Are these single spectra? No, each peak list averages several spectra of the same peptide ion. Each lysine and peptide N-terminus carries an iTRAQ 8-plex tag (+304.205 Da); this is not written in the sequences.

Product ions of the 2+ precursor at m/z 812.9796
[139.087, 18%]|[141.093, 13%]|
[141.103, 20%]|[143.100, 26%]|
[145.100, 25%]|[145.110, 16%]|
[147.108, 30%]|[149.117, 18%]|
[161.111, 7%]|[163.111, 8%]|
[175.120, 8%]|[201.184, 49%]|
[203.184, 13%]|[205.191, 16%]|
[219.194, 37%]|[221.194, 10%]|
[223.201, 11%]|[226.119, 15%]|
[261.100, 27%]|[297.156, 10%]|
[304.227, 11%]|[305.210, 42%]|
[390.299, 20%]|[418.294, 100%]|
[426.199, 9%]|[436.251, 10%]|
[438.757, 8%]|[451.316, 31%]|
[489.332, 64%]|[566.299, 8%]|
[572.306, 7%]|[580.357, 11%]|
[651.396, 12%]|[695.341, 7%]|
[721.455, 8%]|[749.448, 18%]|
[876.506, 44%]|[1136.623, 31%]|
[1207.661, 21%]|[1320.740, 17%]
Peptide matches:
1) IAPYPQAEK, very high
Formula: C61[13C]14H121N17[15N]2O20
Share of listed intensity explained: 52%
Cleavages seen: 6 of 8
From protein: Ecotin (eco, P23827)
Residues: 30-38
Order not shown by the fragments: P3-Y4, P5-Q6
Peak assignments:
418.294,b1
489.332,b2
876.506,y5
305.210,tag ion
1136.623,y7
451.316,y1
1207.661,y8
390.299,a1
749.448,b4
226.119,int. PQ
651.396,y3
580.357,y2
297.156,int. PQA
426.199,int. PQAE
721.455,a4
438.757,y5^2+

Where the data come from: Sample origin: Escherichia coli. Method used for fragmentation: HCD.